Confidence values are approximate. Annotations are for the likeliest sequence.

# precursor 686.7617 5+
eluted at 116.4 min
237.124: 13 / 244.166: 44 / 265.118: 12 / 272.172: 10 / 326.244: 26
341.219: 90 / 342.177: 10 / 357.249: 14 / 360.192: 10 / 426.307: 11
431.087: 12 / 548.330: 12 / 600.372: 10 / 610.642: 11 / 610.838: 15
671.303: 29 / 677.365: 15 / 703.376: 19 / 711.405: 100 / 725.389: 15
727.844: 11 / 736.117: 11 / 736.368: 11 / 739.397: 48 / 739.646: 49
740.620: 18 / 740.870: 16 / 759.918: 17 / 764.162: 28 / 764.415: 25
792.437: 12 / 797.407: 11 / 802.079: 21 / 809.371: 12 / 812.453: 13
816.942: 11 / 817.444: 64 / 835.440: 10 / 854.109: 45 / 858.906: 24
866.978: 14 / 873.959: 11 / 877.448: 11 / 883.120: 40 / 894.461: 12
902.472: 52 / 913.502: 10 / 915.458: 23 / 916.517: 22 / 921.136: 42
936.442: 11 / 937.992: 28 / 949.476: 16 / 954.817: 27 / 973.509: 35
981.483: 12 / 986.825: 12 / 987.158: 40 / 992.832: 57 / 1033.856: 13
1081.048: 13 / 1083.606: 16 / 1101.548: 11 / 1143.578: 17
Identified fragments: 244.166 is y2 | 341.219 is b3 | 342.177 is NIN internal | 357.249 is y3 | 600.372 is y5 | 610.838 is y11(2+) | 703.376 is y13(2+) | 759.918 is y14(2+) | 812.453 is y7 | 816.942 is y15(2+) | 854.109 is y25(3+) | 873.959 is y16(2+) | 883.120 is y26(3+) | 902.472 is y17(2+) | 913.502 is y8 | 921.136 is y27(3+) | 937.992 is y18(2+) | 954.817 is y28(3+) | 973.509 is y19(2+) | 992.832 is y29(3+) | 1081.048 is y21(2+) | 1083.606 is y10
Suggested sequence: IININTNSGVDKSQAAGNNLNAHGITPDKDLPK - 0.99
Calculated monoisotopic mass: 3428.7648 Da; Mass error: +2.1 ppm; Share of listed intensity explained: 42%; Bonds covered: 21 of 32; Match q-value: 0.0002; Observed mass: 3428.772 Da

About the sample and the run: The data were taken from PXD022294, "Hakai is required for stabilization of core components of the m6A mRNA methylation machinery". Sample origin: Drosophila melanogaster. Recorded for this sample: strain: S2R+; material: cells; genotype: control knockdown (lacZ dsRNA). The proteins underwent trypsin digestion. Precursors were fragmented using HCD; instrument: Q Exactive Plus.